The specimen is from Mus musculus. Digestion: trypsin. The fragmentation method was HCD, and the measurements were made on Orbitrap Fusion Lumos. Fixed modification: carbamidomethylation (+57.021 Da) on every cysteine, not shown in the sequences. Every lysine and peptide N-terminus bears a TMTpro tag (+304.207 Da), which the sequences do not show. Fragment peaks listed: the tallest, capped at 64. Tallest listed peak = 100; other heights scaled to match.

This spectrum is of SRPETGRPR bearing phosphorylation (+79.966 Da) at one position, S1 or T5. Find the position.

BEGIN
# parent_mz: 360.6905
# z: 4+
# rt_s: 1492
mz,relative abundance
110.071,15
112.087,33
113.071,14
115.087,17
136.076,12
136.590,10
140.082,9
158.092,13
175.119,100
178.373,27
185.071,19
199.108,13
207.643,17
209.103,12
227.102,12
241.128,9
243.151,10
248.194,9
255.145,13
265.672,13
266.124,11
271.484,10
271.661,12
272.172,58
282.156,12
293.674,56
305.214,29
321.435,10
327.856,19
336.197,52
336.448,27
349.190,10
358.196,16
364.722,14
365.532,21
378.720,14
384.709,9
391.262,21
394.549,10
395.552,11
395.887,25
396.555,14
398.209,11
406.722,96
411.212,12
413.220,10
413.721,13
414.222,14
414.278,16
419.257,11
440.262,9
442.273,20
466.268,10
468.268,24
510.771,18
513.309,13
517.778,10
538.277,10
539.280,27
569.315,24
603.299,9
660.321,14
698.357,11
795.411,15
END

The site turns out to be S1: S[Phospho]RPETGRPR. The ion evidence from y5(2+) at 293.674, y6(2+) at 358.196 and y7(2+) at 406.722 matches a modified S1 and not a modification on T5.

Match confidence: 0.99
Fragment assignments:
112.09  imm(R-17)
136.59  y2(2+)
158.09  y1-17
175.12  y1
199.11  PE-28 internal
227.10  PE internal
243.15  y4(2+)
255.15  y2-17
265.67  b2-98(2+)
271.48  y7(3+)
272.17  y2
293.67  y5(2+)
305.21  intact tag
336.20  parent-98(4+)
336.45  parent-98(4+) isotope
349.19  y6-18(2+)
358.20  y6(2+)
378.72  b4-98(2+)
398.21  y7-17(2+)
406.72  y7(2+)
468.27  y4-17
569.32  y5-17
698.36  y6-17
795.41  y7-17